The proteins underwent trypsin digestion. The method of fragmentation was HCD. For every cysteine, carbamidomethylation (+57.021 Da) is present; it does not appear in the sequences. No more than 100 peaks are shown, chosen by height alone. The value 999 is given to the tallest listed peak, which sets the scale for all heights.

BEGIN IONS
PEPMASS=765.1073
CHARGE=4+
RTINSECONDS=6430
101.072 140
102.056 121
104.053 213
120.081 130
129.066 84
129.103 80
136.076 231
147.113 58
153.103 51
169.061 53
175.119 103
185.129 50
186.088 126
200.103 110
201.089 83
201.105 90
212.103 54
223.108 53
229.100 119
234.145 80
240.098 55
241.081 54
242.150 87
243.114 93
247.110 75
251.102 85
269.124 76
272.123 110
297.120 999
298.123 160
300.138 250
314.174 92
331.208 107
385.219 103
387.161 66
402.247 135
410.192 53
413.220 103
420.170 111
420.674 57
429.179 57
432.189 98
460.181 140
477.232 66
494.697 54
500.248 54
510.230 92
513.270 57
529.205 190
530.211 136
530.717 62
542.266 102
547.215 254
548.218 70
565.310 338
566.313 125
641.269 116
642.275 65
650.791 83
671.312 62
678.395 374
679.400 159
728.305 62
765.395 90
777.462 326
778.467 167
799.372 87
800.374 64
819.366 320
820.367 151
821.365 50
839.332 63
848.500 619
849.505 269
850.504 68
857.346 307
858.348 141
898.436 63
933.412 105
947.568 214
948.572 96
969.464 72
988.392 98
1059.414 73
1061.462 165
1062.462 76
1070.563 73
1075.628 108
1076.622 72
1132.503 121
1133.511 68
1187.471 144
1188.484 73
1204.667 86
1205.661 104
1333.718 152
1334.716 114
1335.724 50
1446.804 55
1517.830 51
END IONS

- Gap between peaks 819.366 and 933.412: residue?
  The residue mass of asparagine (N) is 114.043, which matches the gap of 114.046.

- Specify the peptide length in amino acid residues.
  Peptide length = 29 residues.

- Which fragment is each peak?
  - 147.11: y1
- 234.15: y2
- 477.23: y4
- 819.37: y7
- 410.19: y7++
- 933.41: y8
- 1061.46: y10
- 1132.50: y11
- 510.23: b5
- 641.27: b6
- 728.31: b7
- 857.35: b8
- 429.18: b8++
- 988.39: b9
- 494.70: b9++
- 1059.41: b10
- 1187.47: b11
- 650.79: b12++
- 129.10: y1-H2O
- 839.33: b8-H2O
- 420.17: b8-H2O++
- 200.10: AGA internal
- 272.12: AEA internal
- 314.17: IAE internal
- 101.07: imm. Q
- 102.06: imm. E
- 104.05: imm. M
- 420.67: b8-H2O++ isotope
- 642.28: b6 isotope
- 820.37: y7 isotope
- 821.37: y7 2nd isotope
- 858.35: b8 isotope
- 1062.46: y10 isotope
- 1133.51: y11 isotope
- 1188.48: b11 isotope

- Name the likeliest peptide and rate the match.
  1) HSADVMSEMAQIAEALLQAGANPNMQDSK (high)

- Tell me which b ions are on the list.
  b5, b6, b7, b8, b9, b10, b11 and b12.

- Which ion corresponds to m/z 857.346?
  m/z 857.346 is labelled b8, which refers to the first 8 residues (HSADVMSE), charge 1+.

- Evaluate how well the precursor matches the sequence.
  Theoretical m/z = 765.1073, thus error = 0.0 ppm.